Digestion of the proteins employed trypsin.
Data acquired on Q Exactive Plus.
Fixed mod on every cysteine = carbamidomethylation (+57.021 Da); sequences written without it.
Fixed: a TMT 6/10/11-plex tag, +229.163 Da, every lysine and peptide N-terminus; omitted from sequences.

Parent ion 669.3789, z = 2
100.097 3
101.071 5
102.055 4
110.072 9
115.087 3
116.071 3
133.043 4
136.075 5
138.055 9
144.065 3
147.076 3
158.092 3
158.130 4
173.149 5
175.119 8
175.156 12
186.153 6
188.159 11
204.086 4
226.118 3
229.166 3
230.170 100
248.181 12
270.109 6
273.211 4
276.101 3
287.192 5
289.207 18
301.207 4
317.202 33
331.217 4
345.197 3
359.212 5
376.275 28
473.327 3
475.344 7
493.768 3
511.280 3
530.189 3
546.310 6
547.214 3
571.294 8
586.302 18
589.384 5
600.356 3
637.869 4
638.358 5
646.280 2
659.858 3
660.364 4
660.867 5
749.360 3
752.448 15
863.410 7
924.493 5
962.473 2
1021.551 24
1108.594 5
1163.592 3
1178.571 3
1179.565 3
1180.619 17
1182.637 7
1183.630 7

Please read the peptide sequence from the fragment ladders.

A neutral mass of 1336.743 Da follows from the precursor at m/z 669.3789 with charge 2+.

y series, read from the C-terminus, beginning at water plus a proton (19.018):
y1 376.275: +357.257 = K(+229.16)
y2 475.344: +99.069 = V
y3 589.384: +114.040 = N
y4 752.448: +163.064 = Y
y6 924.493: +172.045 = a mass that would fit D + G
y7 1021.551: +97.058 = P
Gap from the last y ion to MH+: 316.20 = S with the terminal +229.16

b fragments, read from the N-terminus, starting with one proton (1.007):
b1 317.202: +316.195 = S with the terminal +229.16
b? 586.302: +269.100 = a stretch of undetermined residues
b? 749.360: +163.058 = Y
b? 863.410: +114.050 = N
b? 962.473: +99.063 = V
From the last b ion up to MH+ less water: 357.27 = K(+229.16)

So far the sequence reads SP<172.045>YNVK, with masses in place of the unread parts.

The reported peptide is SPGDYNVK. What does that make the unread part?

172.045 = GD (calculated 172.048)
Total: 1336.739 Da calculated, 1336.743 Da from the precursor.

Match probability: 99%
Ions assigned: 376.275 -> y(1), 475.344 -> y(2), 589.384 -> y(3), 752.448 -> y(4), 924.493 -> y(6), 1021.551 -> y(7), 511.280 -> y(7)(2+), 317.202 -> b(1), 586.302 -> b(4), 749.360 -> b(5), 863.410 -> b(6), 962.473 -> b(7), 289.207 -> a(1), 660.364 -> precursor-H2O(2+), 660.867 -> precursor-NH3(2+), 270.109 -> internal PGD, 547.214 -> internal PGDYN, 646.280 -> internal PGDYNV, 136.075 -> immonium Y, 230.170 -> whole tag